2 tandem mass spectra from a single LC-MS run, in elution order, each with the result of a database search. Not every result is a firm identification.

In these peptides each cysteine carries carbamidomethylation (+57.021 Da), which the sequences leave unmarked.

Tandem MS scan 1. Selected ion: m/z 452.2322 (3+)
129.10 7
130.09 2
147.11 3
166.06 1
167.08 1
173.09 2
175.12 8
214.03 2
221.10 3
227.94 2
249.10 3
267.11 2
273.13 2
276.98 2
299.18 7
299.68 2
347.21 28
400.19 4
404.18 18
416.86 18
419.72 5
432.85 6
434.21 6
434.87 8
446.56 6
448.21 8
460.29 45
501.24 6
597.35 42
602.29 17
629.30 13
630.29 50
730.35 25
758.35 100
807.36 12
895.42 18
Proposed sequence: RENTQQ[+0.9840]HITAR [60%]; alternatively RENTQ[+0.9840]QHITAR [40%]
Protein: Cathepsin G (CTSG, P08311); Protein positions: 82-92; Protein's organism: Homo sapiens; Measured neutral mass: 1353.675 Da
Peaks accounted for, assuming the first:
175.12 → y1
347.21 → y3
460.29 → y4
597.35 → y5
299.18 → y5++
400.19 → b3
501.24 → b4
629.30 → b5
758.35 → b6
448.21 → b7++
730.35 → a6
446.56 → precursor-NH3+++
173.09 → int(TA)
267.11 → int(Q[+0.9840]H)

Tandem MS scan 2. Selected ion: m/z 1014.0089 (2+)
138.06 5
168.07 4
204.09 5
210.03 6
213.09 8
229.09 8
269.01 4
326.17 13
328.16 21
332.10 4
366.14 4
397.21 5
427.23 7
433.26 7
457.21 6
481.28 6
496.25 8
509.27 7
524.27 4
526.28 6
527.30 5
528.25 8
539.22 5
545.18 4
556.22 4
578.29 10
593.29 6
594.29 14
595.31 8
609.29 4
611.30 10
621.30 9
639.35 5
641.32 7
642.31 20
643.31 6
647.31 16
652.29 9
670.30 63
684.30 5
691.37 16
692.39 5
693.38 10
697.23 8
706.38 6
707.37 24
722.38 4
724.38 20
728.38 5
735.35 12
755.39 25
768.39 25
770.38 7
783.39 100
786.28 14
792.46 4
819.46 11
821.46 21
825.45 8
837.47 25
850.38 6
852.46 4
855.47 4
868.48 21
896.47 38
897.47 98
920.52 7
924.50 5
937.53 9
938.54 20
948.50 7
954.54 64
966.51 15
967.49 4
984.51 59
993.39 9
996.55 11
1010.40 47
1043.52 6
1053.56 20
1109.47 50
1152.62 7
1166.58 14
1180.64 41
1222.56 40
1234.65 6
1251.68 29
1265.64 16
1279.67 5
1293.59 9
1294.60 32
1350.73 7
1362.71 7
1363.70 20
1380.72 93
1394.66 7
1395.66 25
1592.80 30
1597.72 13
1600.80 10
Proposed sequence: NNVVSVNKEPVAEPDIMAT [99%]
Precursor mass error: -0.4 ppm; Backbone bonds with an ion: 9 of 18; Protein: Transforming growth factor-beta-induced protein ig-h3 (TGFBI, Q15582); Protein positions: 603-621; Protein's organism: Homo sapiens; Measured neutral mass: 2026.003 Da
Peaks accounted for:
647.31 → y6
1043.52 → y10
1600.80 → y15
229.09 → b2
328.16 → b3
427.23 → b4
855.47 → b8
984.51 → b9
1180.64 → b11
1251.68 → b12
1380.72 → b13
1592.80 → b15
642.31 → y12-NH3++
496.25 → b5-H2O
837.47 → b8-H2O
966.51 → b9-H2O
967.49 → b9-NH3
1234.65 → b12-NH3
1362.71 → b13-H2O
1363.70 → b13-NH3
326.17 → int(EPV)
397.21 → int(EPVA)
457.21 → int(PDIM)
609.29 → int(PVAEPD)

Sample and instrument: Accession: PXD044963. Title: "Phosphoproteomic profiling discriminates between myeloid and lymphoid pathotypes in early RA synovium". The sample material stems from Homo sapiens. Sample details: material: synovial tissue biopsy; clinical group: rheumatoid arthritis, lymphoid pathotype; treatment: none (treatment-naive); extract: total proteome. Peptides were produced with trypsin as the protease. The spectra were recorded on Q Exactive.